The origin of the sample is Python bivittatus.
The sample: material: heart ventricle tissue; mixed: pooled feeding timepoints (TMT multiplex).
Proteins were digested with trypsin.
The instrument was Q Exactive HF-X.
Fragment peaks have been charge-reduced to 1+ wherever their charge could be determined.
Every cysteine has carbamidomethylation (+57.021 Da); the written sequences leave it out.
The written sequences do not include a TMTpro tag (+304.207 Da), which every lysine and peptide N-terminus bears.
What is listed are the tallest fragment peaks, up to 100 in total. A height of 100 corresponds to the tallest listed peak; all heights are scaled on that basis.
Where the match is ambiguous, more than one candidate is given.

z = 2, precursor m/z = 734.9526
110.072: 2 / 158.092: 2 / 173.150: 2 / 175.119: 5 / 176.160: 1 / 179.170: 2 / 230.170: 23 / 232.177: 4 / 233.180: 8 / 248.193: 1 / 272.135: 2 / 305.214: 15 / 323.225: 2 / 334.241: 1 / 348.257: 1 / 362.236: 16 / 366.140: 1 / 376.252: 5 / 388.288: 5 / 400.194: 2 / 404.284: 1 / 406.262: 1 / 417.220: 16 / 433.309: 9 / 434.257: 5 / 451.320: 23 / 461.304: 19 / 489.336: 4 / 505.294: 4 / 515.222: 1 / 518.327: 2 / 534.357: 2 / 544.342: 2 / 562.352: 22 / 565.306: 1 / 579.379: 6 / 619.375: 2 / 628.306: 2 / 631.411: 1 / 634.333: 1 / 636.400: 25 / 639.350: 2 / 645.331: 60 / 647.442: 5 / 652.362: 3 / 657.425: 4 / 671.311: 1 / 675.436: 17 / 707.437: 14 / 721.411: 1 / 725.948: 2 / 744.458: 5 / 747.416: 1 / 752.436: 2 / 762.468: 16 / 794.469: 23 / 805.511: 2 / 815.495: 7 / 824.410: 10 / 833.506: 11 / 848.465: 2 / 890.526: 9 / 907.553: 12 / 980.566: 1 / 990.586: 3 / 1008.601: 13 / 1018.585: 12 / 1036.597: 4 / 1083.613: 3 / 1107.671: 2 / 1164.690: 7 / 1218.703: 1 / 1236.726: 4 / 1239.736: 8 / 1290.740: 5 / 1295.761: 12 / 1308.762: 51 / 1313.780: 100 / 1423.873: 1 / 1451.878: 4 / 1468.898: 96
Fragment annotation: y1 +K = 451.320 | y2 +Q = 579.379 | y3 +G = 636.400 | y4 +A = 707.437 | y5 +S = 794.469 | y6 +L = 907.553 | y7 +T = 1008.601 | y8 +V = 1107.671 | b1 +G = 362.236 | b2 +V = 461.304 | b3 +T = 562.352 | b4 +L = 675.436 | b5 +S = 762.468 | b6 +A = 833.506 | b7 +G = 890.526 | b8 +Q = 1018.585 | y3-NH3 = 619.375 | y7-H2O = 990.586 | b3-H2O = 544.342 | b4-H2O = 657.425 | b5-H2O = 744.458 | b6-H2O = 815.495 | a1 = 334.241 | a2 = 433.309 | a3 = 534.357 | a4 = 647.442 | a6 = 805.511 | prec-H2O²⁺ = 725.948 | prec = 1468.898 | intact tag = 305.214
First choice: GVTLSAGQK
Est. probability: 99%
Molecular formula: C52[13C]14H115N13[15N]4O19
Calculated monoisotopic mass: 1467.8906 Da
Matched intensity: 50%
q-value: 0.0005
Taxon: Python bivittatus
Observed mass: 1467.891 Da
Order not fixed by the main ion series: none